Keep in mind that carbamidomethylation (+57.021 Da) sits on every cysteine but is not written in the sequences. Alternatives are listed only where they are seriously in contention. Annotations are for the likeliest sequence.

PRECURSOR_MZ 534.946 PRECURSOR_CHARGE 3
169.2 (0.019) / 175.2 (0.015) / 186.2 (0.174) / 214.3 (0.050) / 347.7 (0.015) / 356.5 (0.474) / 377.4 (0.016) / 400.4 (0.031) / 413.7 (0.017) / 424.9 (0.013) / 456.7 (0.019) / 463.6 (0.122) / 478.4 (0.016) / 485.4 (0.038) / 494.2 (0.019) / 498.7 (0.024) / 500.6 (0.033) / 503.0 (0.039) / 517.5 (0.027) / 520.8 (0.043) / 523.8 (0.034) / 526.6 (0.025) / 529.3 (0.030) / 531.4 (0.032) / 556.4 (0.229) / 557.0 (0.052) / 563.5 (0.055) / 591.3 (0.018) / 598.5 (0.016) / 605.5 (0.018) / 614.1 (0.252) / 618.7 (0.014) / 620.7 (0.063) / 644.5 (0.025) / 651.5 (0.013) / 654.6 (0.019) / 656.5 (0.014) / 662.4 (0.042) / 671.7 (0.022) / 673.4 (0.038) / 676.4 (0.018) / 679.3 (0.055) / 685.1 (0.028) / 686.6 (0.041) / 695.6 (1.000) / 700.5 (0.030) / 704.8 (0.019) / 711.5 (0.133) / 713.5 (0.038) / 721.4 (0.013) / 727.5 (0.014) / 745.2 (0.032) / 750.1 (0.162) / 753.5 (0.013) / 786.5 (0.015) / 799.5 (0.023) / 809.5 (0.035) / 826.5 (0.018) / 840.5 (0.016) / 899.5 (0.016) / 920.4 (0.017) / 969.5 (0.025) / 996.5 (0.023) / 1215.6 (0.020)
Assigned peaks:
  186.2 a2
  214.3 b2
  356.5 y6++
  463.6 y8++
  520.8 y9++
  529.3 precursor-H2O+++
  556.4 y10++
  563.5 b5
  614.1 y11++
  686.6 y12-H2O++
  695.6 y12++
  711.5 y6
  745.2 y13++
Ranked matches: {"NVYDADVDPVALRR": "near certain, 99%"}
Modified residues: none
Intensity explained: 66%
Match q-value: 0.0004
Measured neutral mass: 1601.816 Da

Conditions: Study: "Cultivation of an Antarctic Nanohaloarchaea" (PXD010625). The sample: run type: fraction series; organism: Candidatus Nanohaloarchaeum antarcticus with Halorubrum lacusprofundi (enrichment co-culture); material: cells (whole cell protein extract); extract: SDS-PAGE gel slice, in-gel trypsin digest; fraction: gel slice below 52 kDa. Protease for the digest: trypsin. The mass spectrometer was Orbitrap Fusion Lumos. Fragments were measured at unit resolution, so match them within 0.5 m/z.